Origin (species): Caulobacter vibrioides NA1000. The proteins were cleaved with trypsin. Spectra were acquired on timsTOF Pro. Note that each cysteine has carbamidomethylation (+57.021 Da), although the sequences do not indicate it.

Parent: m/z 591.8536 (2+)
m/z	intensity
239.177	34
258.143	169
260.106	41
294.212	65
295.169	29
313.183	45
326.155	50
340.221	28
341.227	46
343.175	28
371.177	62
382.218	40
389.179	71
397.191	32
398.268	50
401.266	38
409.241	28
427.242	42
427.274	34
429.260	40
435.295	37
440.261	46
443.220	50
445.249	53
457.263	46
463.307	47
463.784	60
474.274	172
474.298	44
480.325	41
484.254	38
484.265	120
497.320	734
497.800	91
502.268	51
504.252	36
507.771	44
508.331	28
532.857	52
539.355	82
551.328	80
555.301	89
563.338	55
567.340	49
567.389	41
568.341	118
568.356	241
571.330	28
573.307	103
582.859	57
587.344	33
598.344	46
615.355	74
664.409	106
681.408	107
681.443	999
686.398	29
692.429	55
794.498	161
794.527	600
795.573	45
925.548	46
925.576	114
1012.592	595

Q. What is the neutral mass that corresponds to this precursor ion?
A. Evaluating 2 × (m/z − 1.00728) gives 1181.693 Da.

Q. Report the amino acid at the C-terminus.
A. Arginine, written R.

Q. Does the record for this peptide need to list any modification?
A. Modifications to report: none.

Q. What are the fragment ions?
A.
y4 497.32
y5 +A 568.36
y6 +L 681.44
y6(2+) 341.23
y7 +L 794.53
y8 +M 925.58
y9 +S 1012.59
y10(2+) +L 563.34
b3 +GLS 258.14
b4 +M 389.18
b5 +L 502.27
b6 +L 615.36
b7 +A 686.40
y5-NH3 551.33
y6-NH3 664.41
y9-H2O(2+) 497.80
b4-H2O 371.18
b5-H2O 484.25
a5 474.27
prec-H2O(2+) 582.86
internal LSML 445.25

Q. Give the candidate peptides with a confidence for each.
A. GLSMLLAPKPR
Confidence in the match: 99%

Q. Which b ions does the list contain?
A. b3, b4, b5, b6 and b7.

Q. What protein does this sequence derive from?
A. Acyl-CoA dehydrogenase (CCNA_03184, A0A0H3CAZ0), residues 353 to 363.

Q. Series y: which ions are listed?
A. y4, y5, y6, y7, y8, y9 and y10.